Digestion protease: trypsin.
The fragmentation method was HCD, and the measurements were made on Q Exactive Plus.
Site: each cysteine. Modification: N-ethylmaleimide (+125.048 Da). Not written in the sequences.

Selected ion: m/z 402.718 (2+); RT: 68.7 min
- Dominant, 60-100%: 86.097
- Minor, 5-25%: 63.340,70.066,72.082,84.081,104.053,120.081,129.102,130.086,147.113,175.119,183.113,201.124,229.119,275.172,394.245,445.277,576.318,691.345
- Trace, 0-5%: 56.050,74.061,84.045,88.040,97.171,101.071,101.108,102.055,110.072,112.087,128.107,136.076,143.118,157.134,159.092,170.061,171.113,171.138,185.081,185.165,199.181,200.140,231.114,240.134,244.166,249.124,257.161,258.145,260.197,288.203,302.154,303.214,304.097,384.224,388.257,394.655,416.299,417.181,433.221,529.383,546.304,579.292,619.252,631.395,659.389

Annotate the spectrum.
147.113 = y1 | 275.172 = y2 | 388.257 = y3 | 445.277 = y4 | 576.318 = y5 | 691.345 = y6 | 229.119 = b2 | 417.181 = b4 | 129.102 = y1-H2O | 130.086 = y1-NH3 | 257.161 = y2-H2O | 258.145 = y2-NH3 | 201.124 = a2 | 143.118 = int(GI-CO) | 171.113 = int(GI) | 302.154 = int(MGI) | 304.097 = int(DMG) | 84.045 = imm Q-NH3 | 84.081 = imm K-NH3 | 86.097 = imm L/I | 88.040 = imm D | 101.071 = imm Q | 101.108 = imm K | 104.053 = imm M

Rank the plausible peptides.
* LDMGIQK - 99%

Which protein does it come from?
Gp150, isoform D (Gp150, Q8MLT4), residues 279 to 285 (not unique: other genes encoding it, 1).

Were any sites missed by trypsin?
No missed sites.

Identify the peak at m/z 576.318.
For m/z 576.318, the assignment is y5: the last 5 residues (MGIQK), charge 1+.